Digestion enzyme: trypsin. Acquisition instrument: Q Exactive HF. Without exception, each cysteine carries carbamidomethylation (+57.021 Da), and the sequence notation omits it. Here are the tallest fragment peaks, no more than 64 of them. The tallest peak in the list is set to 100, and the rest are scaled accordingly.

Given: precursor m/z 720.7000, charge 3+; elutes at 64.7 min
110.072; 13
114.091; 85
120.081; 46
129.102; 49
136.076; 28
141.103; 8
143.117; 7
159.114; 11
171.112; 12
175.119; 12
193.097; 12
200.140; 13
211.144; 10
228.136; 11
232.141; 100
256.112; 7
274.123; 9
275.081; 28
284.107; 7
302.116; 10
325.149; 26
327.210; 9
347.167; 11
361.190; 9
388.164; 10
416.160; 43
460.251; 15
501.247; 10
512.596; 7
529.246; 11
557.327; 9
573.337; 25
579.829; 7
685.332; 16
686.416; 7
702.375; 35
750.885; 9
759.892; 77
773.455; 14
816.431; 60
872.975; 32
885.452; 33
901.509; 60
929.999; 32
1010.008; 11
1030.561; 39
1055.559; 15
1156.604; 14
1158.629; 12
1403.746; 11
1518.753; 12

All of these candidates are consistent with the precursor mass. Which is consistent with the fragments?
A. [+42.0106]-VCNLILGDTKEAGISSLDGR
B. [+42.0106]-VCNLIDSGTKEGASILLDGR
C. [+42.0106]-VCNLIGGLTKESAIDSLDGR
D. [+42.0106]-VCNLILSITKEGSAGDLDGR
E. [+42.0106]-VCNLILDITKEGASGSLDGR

B fits best. The b and y ions that match come to 14 for A, 22 for B, 13 for C, 13 for D and 13 for E.

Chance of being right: 85%
Peak annotations:
114.09	a1
175.12	y1
200.14	int NL-CO
228.14	int NL
232.14	y2
274.12	a2
275.08	int CN
284.11	b2-H2O
302.12	b2
347.17	y3
388.16	a3
416.16	b3
460.25	y4
501.25	a4
529.25	b4
573.34	y5
579.83	y11++
685.33	b13-H2O++
686.42	y6
702.38	y14++
750.89	y15-H2O++
759.89	y15++
773.46	y7
816.43	y16++
872.98	y17++
901.51	y9
930.00	y18++
1010.01	y19++
1030.56	y10
1158.63	y11
1403.75	y14
1518.75	y15